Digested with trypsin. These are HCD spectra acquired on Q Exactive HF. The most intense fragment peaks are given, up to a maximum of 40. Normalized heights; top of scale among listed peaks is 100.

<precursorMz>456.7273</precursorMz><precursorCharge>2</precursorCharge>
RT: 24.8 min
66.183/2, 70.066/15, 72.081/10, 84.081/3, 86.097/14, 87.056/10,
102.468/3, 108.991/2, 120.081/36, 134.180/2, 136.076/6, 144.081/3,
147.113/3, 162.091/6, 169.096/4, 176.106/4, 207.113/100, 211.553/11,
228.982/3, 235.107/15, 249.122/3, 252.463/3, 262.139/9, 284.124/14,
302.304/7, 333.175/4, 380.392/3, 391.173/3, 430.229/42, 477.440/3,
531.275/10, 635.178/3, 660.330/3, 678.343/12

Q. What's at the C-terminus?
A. Lysine, K.

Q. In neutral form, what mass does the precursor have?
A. In daltons, 911.440, from (m/z − 1.00728) × 2.

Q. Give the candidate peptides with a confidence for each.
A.
- SFFTPADK: 99%

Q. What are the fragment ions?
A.
147.11  y1
262.14  y2
333.18  y3
430.23  y4
531.28  y5
678.34  y6
235.11  b2
660.33  y6-18
207.11  a2
169.10  int PA
249.12  int FT
284.12  int PAD
70.07  imm. P
84.08  imm. K-17
120.08  imm. F

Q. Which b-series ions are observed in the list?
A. b2.

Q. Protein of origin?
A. Piwi-domain-containing protein (G6F51_001133, A0A9P6YMN0, Rhizopus oryzae), residues 170 to 177 (shared; other genes: 1).

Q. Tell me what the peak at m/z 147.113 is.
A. The signal at m/z 147.113 is annotated y1: the last residue (K), charge 1+.